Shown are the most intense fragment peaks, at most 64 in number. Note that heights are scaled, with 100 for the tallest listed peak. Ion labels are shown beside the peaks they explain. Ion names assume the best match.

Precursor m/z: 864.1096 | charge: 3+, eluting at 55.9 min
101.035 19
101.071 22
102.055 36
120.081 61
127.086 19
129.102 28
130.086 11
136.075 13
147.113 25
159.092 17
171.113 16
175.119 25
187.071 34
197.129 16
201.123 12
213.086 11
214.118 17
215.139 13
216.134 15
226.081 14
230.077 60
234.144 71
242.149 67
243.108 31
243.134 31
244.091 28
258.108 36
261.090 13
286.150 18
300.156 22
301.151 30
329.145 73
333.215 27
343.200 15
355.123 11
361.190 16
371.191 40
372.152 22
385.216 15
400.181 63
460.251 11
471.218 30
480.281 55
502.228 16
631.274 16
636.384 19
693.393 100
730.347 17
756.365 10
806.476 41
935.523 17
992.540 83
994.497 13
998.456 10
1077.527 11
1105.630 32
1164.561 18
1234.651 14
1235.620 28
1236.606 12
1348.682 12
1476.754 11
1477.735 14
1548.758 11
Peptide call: unknown
Measured neutral mass: 2589.307 Da

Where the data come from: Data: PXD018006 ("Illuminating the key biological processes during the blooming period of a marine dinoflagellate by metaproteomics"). The sample is from Prorocentrum donghaiense. Trypsin digestion, Strata-X C18 desalting, high-pH reversed-phase fractionation into 10 fractions, each analysed twice by nano-LC-MS/MS on a Q Exactive HF, data-dependent top-30 acquisition, label-free. Sample conditions: material: cells (field phytoplankton); setting: coastal sea, dinoflagellate bloom area; extract: tryptic peptides, high-pH reversed-phase fraction. Digestion of the proteins employed trypsin. MS2 spectra: HCD, acquired on Q Exactive HF.